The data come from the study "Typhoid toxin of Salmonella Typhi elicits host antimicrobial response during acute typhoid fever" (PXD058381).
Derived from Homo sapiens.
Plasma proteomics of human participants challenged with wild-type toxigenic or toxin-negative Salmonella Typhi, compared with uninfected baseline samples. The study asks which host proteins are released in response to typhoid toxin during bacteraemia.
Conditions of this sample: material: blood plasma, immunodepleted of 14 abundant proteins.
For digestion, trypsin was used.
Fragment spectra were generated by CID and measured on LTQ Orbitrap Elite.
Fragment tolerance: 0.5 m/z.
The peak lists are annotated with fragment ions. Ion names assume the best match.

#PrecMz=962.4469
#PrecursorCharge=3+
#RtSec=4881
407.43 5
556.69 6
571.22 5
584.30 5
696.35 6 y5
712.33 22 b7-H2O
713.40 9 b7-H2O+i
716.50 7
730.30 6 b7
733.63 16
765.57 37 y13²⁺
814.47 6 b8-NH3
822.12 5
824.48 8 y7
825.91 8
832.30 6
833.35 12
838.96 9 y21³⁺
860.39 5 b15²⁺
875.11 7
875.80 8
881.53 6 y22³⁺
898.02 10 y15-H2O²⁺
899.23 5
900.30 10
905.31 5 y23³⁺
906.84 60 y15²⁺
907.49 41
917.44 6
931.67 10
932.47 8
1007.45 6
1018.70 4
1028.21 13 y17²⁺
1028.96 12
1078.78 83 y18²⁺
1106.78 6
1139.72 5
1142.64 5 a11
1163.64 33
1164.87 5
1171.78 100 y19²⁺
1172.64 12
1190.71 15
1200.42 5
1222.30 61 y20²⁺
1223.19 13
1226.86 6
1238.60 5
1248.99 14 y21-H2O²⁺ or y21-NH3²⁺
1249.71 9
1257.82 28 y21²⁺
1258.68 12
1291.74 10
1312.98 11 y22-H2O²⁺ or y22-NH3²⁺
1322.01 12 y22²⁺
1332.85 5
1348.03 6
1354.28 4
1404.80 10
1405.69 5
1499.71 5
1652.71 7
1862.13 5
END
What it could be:
#1 [Formyl]-SGAQATWTELPWPHEKVDGALC[Carbamidomethyl]M[Oxidation]EK, probability 55%
#2 S[Formyl]GAQATWTELPWPHEKVDGALC[Carbamidomethyl]M[Oxidation]EK, probability 25%
The site of the modification is ambiguous.
Precursor neutral mass: 2884.319 Da